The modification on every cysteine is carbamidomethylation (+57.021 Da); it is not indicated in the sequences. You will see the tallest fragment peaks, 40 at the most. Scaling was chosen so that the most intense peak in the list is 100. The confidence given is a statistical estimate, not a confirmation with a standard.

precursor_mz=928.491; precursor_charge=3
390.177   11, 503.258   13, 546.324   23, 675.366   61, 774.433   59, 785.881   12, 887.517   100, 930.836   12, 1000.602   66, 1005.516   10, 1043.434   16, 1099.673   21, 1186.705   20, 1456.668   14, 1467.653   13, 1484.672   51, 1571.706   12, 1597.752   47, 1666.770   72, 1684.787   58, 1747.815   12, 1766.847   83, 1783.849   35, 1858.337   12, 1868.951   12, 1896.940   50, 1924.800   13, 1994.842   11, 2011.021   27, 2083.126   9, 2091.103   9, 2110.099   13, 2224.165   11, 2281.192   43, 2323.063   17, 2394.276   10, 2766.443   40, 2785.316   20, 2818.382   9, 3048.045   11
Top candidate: AGNFIGWLHMDGANLSVLLVEQALSK - 90%
Chemical formula: C126H199N33O36S; Monoisotopic mass: 2782.4476 Da; Protein: Staphylococcal nuclease domain-containing protein 1 (Snd1, Q78PY7); Protein's organism: Mus musculus; Neutral mass: 2782.451 Da
Fragment matches: 390.177 is b4; 503.258 is b5; 546.324 is y5; 675.366 is y6; 774.433 is y7; 887.517 is y8; 1000.602 is y9; 1005.516 is b19^2+; 1099.673 is y10; 1186.705 is y11; 1456.668 is a14; 1467.653 is b14-NH3; 1484.672 is b14; 1597.752 is b15; 1666.770 is b16-H2O; 1684.787 is b16; 1766.847 is b17-NH3; 1783.849 is b17; 1868.951 is a18; 1896.940 is b18; 2091.103 is b20-H2O; 2224.165 is y20; 2281.192 is y21; 2394.276 is y22

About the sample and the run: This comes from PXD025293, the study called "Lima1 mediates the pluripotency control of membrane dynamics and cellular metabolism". This sample is of Mus musculus origin. Sample details: treatment: proximity-dependent biotinylation of Lima1 interactors; extract: anti-biotin antibody enrichment of biotinylated peptides. Proteins were digested with trypsin. MS used: timsTOF Pro. Charge deconvolution was applied to those fragments whose charge was readable.